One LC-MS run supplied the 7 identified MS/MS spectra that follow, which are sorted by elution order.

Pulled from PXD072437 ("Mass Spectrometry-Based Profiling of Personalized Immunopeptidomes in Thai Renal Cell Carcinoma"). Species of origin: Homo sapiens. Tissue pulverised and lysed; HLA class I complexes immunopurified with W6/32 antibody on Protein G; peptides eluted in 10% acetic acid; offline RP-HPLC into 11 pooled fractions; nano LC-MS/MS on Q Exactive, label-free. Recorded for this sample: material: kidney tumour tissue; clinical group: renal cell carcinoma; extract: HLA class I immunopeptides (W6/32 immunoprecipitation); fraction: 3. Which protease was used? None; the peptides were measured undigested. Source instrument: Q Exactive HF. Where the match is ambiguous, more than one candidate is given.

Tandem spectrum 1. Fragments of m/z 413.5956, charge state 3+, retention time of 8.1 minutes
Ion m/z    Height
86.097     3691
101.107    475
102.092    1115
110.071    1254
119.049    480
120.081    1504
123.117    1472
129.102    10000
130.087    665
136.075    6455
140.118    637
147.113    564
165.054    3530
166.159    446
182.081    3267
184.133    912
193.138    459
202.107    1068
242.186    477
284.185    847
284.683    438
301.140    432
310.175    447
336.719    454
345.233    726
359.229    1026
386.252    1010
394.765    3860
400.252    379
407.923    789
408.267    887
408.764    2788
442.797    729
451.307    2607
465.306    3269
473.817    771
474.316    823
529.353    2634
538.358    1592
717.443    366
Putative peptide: RRKLYVLKY [0.99]
Calculated monoisotopic mass: 1237.7659 Da
Protein's organism: Homo sapiens
Neutral mass: 1237.765 Da
What each peak is:
136.08 Imm-Y
86.10 Imm-L/I
465.31 b7++
182.08 y1
408.76 b6++
529.35 b8++
359.23 b5++
407.92 precursor-NH3+++
101.11 Imm-K
310.18 y2
400.25 b6-NH3++

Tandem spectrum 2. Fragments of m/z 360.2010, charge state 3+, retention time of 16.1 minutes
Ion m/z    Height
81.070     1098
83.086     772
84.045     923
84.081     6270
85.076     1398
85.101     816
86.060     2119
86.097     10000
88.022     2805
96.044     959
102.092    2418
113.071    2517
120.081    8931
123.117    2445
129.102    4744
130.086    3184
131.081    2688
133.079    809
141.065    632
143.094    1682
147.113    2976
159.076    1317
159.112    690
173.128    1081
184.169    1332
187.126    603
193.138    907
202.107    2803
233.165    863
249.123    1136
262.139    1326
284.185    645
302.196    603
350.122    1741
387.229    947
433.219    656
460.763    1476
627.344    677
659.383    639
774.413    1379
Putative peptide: GTFERLLDK [0.99]
Calculated monoisotopic mass: 1077.5819 Da
Protein's organism: Homo sapiens
Neutral mass: 1077.581 Da
What each peak is:
86.10 Imm-L/I
120.08 Imm-F
84.08 Imm-K-NH3
129.10 y1-H2O
130.09 y1-NH3
147.11 y1
131.08 a2
460.76 y7++
262.14 y2
159.08 b2
249.12 internal-TF
387.23 y6++
84.05 Imm-E-H2O
433.22 internal-FER
141.07 b2-H2O

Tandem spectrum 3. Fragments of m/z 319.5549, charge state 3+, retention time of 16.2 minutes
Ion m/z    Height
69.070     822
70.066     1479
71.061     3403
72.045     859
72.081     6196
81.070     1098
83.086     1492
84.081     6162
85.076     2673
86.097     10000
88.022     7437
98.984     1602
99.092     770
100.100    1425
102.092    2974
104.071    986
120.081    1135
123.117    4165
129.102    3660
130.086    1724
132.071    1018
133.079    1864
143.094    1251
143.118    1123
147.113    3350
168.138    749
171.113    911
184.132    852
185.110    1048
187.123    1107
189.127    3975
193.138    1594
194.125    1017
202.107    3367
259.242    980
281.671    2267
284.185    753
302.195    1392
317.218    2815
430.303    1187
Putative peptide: KVLSVIGLK [0.90]
Calculated monoisotopic mass: 955.6430 Da
Protein's organism: Homo sapiens
Neutral mass: 955.643 Da
What each peak is:
86.10 Imm-L/I
72.08 Imm-V
84.08 Imm-K-NH3
129.10 y1-H2O
147.11 y1
317.22 y3
130.09 y1-NH3
430.30 y4

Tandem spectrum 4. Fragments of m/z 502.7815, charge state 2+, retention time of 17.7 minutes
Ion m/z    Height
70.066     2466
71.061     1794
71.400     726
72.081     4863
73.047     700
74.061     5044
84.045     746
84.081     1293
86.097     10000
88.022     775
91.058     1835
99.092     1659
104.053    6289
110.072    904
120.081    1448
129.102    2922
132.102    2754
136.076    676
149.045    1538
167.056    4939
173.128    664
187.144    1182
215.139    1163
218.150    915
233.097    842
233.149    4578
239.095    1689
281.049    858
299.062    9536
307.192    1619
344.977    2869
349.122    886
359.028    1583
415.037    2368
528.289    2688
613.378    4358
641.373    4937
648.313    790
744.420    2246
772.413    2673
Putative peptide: VARSNIMTL [0.99]
Calculated monoisotopic mass: 1003.5485 Da
Protein's organism: Homo sapiens
Neutral mass: 1003.548 Da
What each peak is:
86.10 Imm-L/I
104.05 Imm-M
74.06 Imm-T
641.37 b6
72.08 Imm-V
233.15 y2
613.38 a6
132.10 y1
528.29 b5
772.41 b7
744.42 a7
215.14 y2-H2O

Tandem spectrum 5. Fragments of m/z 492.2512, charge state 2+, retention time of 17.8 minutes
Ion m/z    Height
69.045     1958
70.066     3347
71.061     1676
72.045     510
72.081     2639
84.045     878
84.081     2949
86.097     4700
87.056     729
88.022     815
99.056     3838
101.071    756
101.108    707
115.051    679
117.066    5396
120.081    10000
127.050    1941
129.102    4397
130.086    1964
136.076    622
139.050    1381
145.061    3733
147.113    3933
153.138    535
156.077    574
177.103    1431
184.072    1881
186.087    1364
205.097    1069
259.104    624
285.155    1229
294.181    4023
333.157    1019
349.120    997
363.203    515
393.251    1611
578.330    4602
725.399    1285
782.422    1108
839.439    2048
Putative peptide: GSGGFGQVFK [0.99]
Calculated monoisotopic mass: 982.4872 Da
Protein's organism: Homo sapiens
Neutral mass: 982.488 Da
What each peak is:
120.08 Imm-F
117.07 a2
578.33 y5
129.10 y1-H2O
294.18 y2
147.11 y1
145.06 b2
84.08 Imm-K-NH3
72.08 Imm-V
839.44 y8
130.09 y1-NH3
127.05 b2-H2O
184.07 b3-H2O
393.25 y3
177.10 internal-GF-CO
186.09 internal-GQ
725.40 y6
285.16 internal-GQV
782.42 y7
205.10 internal-GF
333.16 internal-FGQ
84.05 Imm-Q-NH3
101.07 Imm-Q
87.06 internal-GG-CO
101.11 Imm-K
115.05 internal-GG
259.10 b4
363.20 y6++

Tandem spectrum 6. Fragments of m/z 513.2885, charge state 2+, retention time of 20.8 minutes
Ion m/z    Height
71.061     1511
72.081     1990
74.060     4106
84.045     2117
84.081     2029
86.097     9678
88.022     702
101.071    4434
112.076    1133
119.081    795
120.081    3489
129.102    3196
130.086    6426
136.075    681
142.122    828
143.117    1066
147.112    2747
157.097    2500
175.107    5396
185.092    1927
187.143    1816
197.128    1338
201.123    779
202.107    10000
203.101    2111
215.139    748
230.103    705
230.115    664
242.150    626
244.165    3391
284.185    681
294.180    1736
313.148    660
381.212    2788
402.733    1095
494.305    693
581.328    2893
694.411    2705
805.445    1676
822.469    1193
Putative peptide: ITFYTGVPK [0.90]
Calculated monoisotopic mass: 1024.5593 Da
Protein's organism: Homo sapiens
Neutral mass: 1024.562 Da
What each peak is:
86.10 Imm-L/I
130.09 y1-NH3
74.06 Imm-T
120.08 Imm-F
244.17 y2
129.10 y1-H2O
147.11 y1
84.08 Imm-K-NH3
72.08 Imm-V
187.14 a2
197.13 b2-H2O
215.14 b2
136.08 Imm-Y
242.15 y5-H2O++

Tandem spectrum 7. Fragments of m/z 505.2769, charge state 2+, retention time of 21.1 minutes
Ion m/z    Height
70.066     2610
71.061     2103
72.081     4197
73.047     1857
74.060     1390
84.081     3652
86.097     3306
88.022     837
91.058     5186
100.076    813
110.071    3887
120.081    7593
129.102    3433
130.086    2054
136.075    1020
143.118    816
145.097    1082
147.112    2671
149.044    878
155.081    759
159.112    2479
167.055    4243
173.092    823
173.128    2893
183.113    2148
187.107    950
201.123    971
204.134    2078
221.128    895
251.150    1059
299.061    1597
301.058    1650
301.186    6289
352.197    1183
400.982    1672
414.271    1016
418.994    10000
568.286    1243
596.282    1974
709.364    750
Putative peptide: [Gln->pyro-Glu]-QVFTHLPGK [0.99]
Calculated monoisotopic mass: 1008.5393 Da
Protein's organism: Homo sapiens
Neutral mass: 1008.539 Da
What each peak is:
120.08 Imm-F
301.19 y3
72.08 Imm-V
110.07 Imm-H
84.08 Imm-K-NH3
129.10 y1-H2O
86.10 Imm-L/I
147.11 y1
70.07 Imm-P
183.11 a2
204.13 y2
130.09 y1-NH3
596.28 b5
74.06 Imm-T
568.29 a5
352.20 internal-THL
251.15 internal-HL
414.27 y4
187.11 y2-NH3
155.08 internal-PG
709.36 b6